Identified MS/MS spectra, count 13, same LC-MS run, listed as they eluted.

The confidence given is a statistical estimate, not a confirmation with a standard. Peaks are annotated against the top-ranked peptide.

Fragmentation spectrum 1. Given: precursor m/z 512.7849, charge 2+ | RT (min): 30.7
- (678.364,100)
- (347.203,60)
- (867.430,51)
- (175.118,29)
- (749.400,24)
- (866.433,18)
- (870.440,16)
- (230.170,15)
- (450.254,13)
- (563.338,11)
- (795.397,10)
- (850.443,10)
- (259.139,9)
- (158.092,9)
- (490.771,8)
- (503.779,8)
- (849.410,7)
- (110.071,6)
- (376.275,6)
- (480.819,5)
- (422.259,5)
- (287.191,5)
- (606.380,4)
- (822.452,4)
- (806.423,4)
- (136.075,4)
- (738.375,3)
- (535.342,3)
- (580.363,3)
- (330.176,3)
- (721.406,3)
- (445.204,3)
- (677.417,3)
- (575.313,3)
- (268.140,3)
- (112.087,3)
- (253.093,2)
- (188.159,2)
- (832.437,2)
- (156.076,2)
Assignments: 175.118 = y1 +R, 347.203 = y3 +AT, 575.313 = y5 +LD, 738.375 = y6 +Y, 287.191 = b1 +(+229.16)-G, 450.254 = b2 +Y, 563.338 = b3 +L, 678.364 = b4 +D, 749.400 = b5 +A, 850.443 = b6 +T, 158.092 = y1-NH3, 259.139 = y2-NH3, 330.176 = y3-NH3, 445.204 = y4-NH3, 832.437 = b6-H2O, 422.259 = a2, 535.342 = a3, 721.406 = a5, 822.452 = a6, 503.779 = precursor-H2O++, 112.087 = imm. R-NH3, 136.075 = imm. Y, 230.170 = whole tag
Proposed peptide: (+229.16)-GYLDATR
Chance of being right: 99%

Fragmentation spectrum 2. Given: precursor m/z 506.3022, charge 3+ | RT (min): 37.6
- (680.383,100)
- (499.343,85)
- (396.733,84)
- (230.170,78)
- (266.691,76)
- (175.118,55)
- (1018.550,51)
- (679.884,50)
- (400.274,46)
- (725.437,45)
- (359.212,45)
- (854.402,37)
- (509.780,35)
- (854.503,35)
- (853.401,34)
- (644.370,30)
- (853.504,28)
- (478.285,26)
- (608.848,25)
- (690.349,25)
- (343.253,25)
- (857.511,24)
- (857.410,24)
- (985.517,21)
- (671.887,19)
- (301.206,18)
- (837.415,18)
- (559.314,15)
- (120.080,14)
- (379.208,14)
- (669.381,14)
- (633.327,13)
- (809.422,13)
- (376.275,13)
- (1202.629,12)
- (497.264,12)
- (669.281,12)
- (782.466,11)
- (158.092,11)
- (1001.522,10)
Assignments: 175.118 = y1 +R, 266.691 = y2++ +K(+229.16), 396.733 = y4++ +ME, 1018.550 = y6 +PE, 509.780 = y6++, 559.314 = y7++ +V, 608.848 = y8++ +V, 301.206 = b1 +(+229.16)-A, 400.274 = b2 +V, 499.343 = b3 +V, 725.437 = b5 +PE, 985.517 = b7 +ME, 671.887 = b8++ +K(+229.16), 158.092 = y1-NH3, 1001.522 = y6-NH3, 230.170 = whole tag
Proposed peptide: (+229.16)-AVVPEMEK(+229.16)R
Chance of being right: 99%

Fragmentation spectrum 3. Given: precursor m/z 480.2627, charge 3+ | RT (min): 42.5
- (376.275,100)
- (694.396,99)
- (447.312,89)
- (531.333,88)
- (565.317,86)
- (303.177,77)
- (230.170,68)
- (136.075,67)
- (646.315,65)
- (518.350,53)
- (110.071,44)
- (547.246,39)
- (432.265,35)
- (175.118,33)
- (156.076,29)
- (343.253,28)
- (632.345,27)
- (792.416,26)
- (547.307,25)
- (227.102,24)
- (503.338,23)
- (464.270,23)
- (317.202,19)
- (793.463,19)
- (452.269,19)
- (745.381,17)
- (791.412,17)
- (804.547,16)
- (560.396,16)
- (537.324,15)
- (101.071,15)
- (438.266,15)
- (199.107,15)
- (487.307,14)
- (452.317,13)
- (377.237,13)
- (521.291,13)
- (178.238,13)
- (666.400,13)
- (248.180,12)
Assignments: 175.118 = y1 +R, 303.177 = y2 +Q, 547.246 = y4 +ED, 646.315 = y5 +V, 745.381 = y6 +V, 432.265 = b2 +(+229.16)-TT, 531.333 = b3 +V, 694.396 = b4 +Y, 793.463 = b5 +V, 503.338 = a3, 666.400 = a4, 101.071 = imm. Q, 136.075 = imm. Y, 230.170 = whole tag
Proposed peptide: (+229.16)-TTVYVVEDQR
Chance of being right: 99%

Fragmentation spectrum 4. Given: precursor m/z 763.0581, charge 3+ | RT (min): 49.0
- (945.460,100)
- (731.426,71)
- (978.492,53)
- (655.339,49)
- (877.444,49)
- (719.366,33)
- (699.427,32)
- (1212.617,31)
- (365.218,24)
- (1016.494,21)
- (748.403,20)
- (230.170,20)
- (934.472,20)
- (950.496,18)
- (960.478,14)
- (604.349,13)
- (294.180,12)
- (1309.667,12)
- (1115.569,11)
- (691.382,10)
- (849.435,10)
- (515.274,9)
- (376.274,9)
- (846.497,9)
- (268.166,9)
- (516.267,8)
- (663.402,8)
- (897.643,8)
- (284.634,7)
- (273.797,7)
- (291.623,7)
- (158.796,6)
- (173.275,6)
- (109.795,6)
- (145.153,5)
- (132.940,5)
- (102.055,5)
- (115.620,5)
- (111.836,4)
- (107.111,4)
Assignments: 719.366 = y7, 945.460 = y9 +PE, 1016.494 = y10 +A, 1115.569 = y11 +V, 1212.617 = y12 +P, 1309.667 = y13 +P, 655.339 = y13++, 604.349 = b4, 691.382 = b5 +S, 748.403 = b6 +G, 877.444 = b7 +E, 978.492 = b8 +T, 960.478 = b8-H2O, 950.496 = a8, 268.166 = int PVA, 294.180 = int PPV, 365.218 = int PPVA, 102.055 = imm. E, 230.170 = whole tag
Proposed peptide: (+229.16)-SSISSGETPPVAPEPTGTSTR
Chance of being right: 99%

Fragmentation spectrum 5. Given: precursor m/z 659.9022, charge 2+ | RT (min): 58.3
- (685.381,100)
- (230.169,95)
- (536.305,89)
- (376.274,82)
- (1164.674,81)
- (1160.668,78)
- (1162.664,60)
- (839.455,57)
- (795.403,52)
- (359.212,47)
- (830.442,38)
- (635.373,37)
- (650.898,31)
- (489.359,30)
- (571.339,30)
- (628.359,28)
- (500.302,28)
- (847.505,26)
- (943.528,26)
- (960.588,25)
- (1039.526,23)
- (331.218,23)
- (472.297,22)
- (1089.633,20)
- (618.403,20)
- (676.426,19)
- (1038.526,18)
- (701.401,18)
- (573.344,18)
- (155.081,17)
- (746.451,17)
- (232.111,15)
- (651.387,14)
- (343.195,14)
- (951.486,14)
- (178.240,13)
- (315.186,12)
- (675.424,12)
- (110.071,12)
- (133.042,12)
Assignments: 376.274 = y1 +K(+229.16), 489.359 = y2 +L, 618.403 = y3 +E, 746.451 = y4 +Q, 847.505 = y5 +T, 960.588 = y6 +L, 359.212 = b1 +(+229.16)-E, 472.297 = b2 +L, 573.344 = b3 +T, 701.401 = b4 +Q, 830.442 = b5 +E, 943.528 = b6 +L, 331.218 = a1, 650.898 = precursor-H2O++, 651.387 = precursor-NH3++, 343.195 = int LTQ, 230.169 = whole tag
Proposed peptide: (+229.16)-ELTQELK(+229.16)
Chance of being right: 99%

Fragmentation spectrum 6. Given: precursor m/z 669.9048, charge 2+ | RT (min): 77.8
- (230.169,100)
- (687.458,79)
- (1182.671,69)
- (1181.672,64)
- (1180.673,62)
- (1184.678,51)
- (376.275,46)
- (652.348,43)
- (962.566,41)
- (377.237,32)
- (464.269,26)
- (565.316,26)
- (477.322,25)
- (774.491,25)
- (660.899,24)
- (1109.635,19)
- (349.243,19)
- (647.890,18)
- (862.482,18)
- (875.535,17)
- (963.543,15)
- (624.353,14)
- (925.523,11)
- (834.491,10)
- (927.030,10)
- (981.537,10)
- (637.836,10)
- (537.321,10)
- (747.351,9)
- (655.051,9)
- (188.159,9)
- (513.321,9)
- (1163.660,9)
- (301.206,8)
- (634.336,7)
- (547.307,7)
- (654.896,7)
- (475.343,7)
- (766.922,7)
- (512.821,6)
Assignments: 376.275 = y1 +K(+229.16), 477.322 = y2 +T, 687.458 = y4 +PL, 774.491 = y5 +S, 875.535 = y6 +T, 962.566 = y7 +S, 377.237 = b1 +(+229.16)-F, 464.269 = b2 +S, 565.316 = b3 +T, 652.348 = b4 +S, 862.482 = b6 +PL, 547.307 = b3-H2O, 634.336 = b4-H2O, 349.243 = a1, 537.321 = a3, 624.353 = a4, 834.491 = a6, 660.899 = precursor-H2O++, 230.169 = whole tag
Proposed peptide: (+229.16)-FSTSPLTK(+229.16)
Chance of being right: 99%

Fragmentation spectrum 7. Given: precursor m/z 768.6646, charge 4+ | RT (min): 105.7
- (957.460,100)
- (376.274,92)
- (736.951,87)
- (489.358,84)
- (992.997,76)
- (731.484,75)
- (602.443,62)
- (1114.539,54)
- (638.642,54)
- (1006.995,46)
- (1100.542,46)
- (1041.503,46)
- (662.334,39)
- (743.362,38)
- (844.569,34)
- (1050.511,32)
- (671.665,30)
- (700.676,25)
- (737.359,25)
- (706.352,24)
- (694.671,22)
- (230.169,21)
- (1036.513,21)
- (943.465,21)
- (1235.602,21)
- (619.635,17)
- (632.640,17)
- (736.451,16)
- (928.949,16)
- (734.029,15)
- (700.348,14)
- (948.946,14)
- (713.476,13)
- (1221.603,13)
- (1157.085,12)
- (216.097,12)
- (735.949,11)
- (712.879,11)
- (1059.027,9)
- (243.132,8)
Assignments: 376.274 = y1 +K(+229.16), 489.358 = y2 +L, 602.443 = y3 +L, 731.484 = y4 +E, 844.569 = y5 +L, 712.879 = b10++, 928.949 = b15++, 619.635 = b15+++, 957.460 = b16++ +G, 638.642 = b16+++, 1006.995 = b17++ +V, 671.665 = b17+++, 1050.511 = b18++ +S, 700.676 = b18+++, 1114.539 = b19++ +Q, 743.362 = b19+++, 1235.602 = b21++ +LE, 713.476 = y4-H2O, 948.946 = b16-NH3++, 1041.503 = b18-H2O++, 216.097 = int SQ, 243.132 = int LE, 230.169 = whole tag
Proposed peptide: (+229.16)-MRPGEERPLEGGAC(+57.02)SGVSQLELLK(+229.16)
Chance of being right: 90%

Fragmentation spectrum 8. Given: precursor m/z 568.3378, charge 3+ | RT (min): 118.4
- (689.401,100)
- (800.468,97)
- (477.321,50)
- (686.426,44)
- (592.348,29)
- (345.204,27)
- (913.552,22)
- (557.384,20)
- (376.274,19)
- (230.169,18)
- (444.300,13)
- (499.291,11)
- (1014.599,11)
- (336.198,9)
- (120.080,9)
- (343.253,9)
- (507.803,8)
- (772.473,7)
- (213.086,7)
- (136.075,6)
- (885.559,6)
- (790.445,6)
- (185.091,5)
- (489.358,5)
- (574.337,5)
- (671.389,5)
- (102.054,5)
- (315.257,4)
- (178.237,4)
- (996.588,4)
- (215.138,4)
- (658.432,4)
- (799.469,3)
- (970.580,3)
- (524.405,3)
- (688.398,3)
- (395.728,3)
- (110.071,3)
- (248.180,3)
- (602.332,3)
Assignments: 376.274 = y1 +K(+229.16), 477.321 = y2 +T, 592.348 = y3 +D, 689.401 = y4 +P, 345.204 = y4++, 790.445 = y5 +T, 395.728 = y5++, 343.253 = b1 +(+229.16)-I, 444.300 = b2 +T, 557.384 = b3 +L, 686.426 = b4 +E, 800.468 = b5 +N, 913.552 = b6 +L, 1014.599 = b7 +T, 574.337 = y3-H2O, 671.389 = y4-H2O, 336.198 = y4-H2O++, 996.588 = b7-H2O, 315.257 = a1, 658.432 = a4, 772.473 = a5, 885.559 = a6, 185.091 = int PD-CO, 213.086 = int PD, 215.138 = int TL, 102.054 = imm. E, 230.169 = whole tag
Proposed peptide: (+229.16)-ITLENLTPDTK(+229.16)
Chance of being right: 99%

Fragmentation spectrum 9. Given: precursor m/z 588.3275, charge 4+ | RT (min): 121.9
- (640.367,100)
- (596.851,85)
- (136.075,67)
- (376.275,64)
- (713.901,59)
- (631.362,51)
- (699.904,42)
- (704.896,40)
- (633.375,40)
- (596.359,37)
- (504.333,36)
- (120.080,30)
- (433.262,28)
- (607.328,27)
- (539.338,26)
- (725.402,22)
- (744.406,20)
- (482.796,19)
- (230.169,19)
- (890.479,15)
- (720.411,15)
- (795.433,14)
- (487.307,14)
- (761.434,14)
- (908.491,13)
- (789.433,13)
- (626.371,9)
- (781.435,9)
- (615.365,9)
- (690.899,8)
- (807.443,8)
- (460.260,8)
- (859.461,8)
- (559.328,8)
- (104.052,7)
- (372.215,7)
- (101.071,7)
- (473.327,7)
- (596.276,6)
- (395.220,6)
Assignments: 376.275 = y1 +K(+229.16), 504.333 = y2 +Q, 633.375 = y3 +E, 761.434 = y4 +Q, 433.262 = b3++ +(+229.16)-YK(+229.16)D, 482.796 = b4++ +V, 539.338 = b5++ +I, 596.851 = b6++ +D, 640.367 = b7++ +S, 713.901 = b8++ +F, 795.433 = b9++ +Y, 859.461 = b10++ +Q, 487.307 = y2-NH3, 615.365 = y3-H2O, 744.406 = y4-NH3, 372.215 = y4-H2O++, 631.362 = b7-H2O++, 704.896 = b8-H2O++, 101.071 = imm. Q, 120.080 = imm. F, 136.075 = imm. Y, 230.169 = whole tag
Proposed peptide: (+229.16)-YK(+229.16)DVIDSFYQEQK(+229.16)
Chance of being right: 99%

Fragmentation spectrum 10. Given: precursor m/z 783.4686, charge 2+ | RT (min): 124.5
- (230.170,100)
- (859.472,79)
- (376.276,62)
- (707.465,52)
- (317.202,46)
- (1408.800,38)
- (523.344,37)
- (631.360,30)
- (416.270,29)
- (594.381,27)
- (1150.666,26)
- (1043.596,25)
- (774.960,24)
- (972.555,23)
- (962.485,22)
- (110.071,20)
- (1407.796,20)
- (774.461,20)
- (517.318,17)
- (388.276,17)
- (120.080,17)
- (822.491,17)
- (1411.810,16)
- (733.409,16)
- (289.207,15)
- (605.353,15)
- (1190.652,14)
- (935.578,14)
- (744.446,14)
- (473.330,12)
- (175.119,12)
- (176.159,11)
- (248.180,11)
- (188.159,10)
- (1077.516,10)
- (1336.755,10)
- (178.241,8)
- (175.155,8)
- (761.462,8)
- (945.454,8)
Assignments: 376.276 = y1 +K(+229.16), 523.344 = y2 +F, 594.381 = y3 +A, 707.465 = y4 +L, 822.491 = y5 +D, 935.578 = y6 +L, 1150.666 = y8 +TN, 317.202 = b1 +(+229.16)-S, 416.270 = b2 +V, 517.318 = b3 +T, 631.360 = b4 +N, 744.446 = b5 +L, 859.472 = b6 +D, 972.555 = b7 +L, 1043.596 = b8 +A, 1190.652 = b9 +F, 289.207 = a1, 388.276 = a2, 774.461 = precursor-H2O++, 774.960 = precursor-NH3++, 120.080 = imm. F, 230.170 = whole tag
Proposed peptide: (+229.16)-SVTNLDLAFK(+229.16)
Chance of being right: 99%
Probably co-isolated: (+229.16)-FIDQPVC(+57.02)FVGR, charge 2, m/z 783.92; its peaks: 175.119 = y1, 605.353 = b3, 733.409 = b4, 962.485 = y8, 1077.516 = y9

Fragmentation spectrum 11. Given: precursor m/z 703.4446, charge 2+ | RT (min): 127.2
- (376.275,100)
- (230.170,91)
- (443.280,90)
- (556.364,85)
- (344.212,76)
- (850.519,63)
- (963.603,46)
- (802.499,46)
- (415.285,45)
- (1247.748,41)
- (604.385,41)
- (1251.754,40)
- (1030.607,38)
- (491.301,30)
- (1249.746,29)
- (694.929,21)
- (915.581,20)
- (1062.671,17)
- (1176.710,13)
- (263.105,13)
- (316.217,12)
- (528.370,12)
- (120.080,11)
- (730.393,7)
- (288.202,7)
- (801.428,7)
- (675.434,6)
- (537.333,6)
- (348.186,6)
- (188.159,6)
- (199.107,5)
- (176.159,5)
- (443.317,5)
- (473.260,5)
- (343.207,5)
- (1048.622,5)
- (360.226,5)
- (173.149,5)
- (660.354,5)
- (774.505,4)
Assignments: 376.275 = y1 +K(+229.16), 491.301 = y2 +D, 604.385 = y3 +I, 850.519 = y5 +FV, 963.603 = y6 +I, 1062.671 = y7 +V, 344.212 = b1 +(+229.16)-N, 443.280 = b2 +V, 556.364 = b3 +I, 802.499 = b5 +FV, 915.581 = b6 +I, 1030.607 = b7 +D, 316.217 = a1, 415.285 = a2, 528.370 = a3, 774.505 = a5, 694.929 = precursor-NH3++, 360.226 = int VIF, 120.080 = imm. F, 230.170 = whole tag
Proposed peptide: (+229.16)-NVIFVIDK(+229.16)
Chance of being right: 99%

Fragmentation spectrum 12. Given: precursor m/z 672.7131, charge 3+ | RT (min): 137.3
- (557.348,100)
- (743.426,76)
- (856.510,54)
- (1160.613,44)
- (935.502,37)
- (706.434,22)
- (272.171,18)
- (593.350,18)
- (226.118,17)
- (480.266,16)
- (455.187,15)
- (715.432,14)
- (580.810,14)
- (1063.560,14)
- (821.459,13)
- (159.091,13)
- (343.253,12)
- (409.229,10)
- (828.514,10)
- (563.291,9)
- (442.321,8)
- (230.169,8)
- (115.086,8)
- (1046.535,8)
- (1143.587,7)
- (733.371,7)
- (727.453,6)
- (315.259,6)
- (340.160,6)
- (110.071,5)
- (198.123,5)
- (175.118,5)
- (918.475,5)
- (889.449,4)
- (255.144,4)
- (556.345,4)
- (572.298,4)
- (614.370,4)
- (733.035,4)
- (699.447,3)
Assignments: 175.118 = y1 +R, 272.171 = y2 +P, 409.229 = y3 +H, 480.266 = y4 +A, 593.350 = y5 +L, 706.434 = y6 +L, 821.459 = y7 +D, 935.502 = y8 +N, 1063.560 = y9 +Q, 1160.613 = y10 +P, 580.810 = y10++, 343.253 = b1 +(+229.16)-I, 442.321 = b2 +V, 557.348 = b3 +D, 743.426 = b4 +W, 856.510 = b5 +L, 255.144 = y2-NH3, 918.475 = y8-NH3, 1046.535 = y9-NH3, 1143.587 = y10-NH3, 572.298 = y10-NH3++, 315.259 = a1, 715.432 = a4, 828.514 = a5, 198.123 = int PQ-CO, 226.118 = int PQ, 340.160 = int PQN, 455.187 = int PQND, 110.071 = imm. H, 159.091 = imm. W, 230.169 = whole tag
Proposed peptide: (+229.16)-IVDWLPQNDLLAHPR
Chance of being right: 99%

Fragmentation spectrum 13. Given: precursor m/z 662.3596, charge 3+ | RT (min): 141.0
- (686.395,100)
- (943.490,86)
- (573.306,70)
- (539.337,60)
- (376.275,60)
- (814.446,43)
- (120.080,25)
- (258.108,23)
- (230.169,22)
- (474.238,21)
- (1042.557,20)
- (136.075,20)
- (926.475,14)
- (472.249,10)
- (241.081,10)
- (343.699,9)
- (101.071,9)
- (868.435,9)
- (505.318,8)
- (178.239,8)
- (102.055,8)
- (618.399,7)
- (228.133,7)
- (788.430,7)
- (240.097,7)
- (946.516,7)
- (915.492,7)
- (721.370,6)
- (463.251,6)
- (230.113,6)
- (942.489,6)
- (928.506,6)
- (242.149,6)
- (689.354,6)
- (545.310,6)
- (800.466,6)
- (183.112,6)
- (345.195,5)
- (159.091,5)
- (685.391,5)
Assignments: 376.275 = y1 +K(+229.16), 539.337 = y2 +Y, 345.195 = b1 +(+229.16)-D, 474.238 = b2 +E, 573.306 = b3 +V, 686.395 = b4 +I, 814.446 = b5 +Q, 943.490 = b6 +E, 1042.557 = b7 +V, 463.251 = y5-H2O++, 545.310 = a3, 915.492 = a6, 228.133 = int VQ, 230.113 = int QE-CO, 240.097 = int QE-H2O, 242.149 = int IQ, 258.108 = int QE, 101.071 = imm. Q, 102.055 = imm. E, 120.080 = imm. F, 136.075 = imm. Y, 230.169 = whole tag
Proposed peptide: (+229.16)-DEVIQEVQEFYK(+229.16)
Chance of being right: 99%

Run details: Source species: Felis catus. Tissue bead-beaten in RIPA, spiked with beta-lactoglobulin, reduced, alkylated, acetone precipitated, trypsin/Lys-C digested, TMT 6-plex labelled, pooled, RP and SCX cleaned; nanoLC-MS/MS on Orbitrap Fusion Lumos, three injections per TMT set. Sample details: material: kidney cortex. enzyme=trypsin. Spectra were acquired on Orbitrap Fusion Lumos.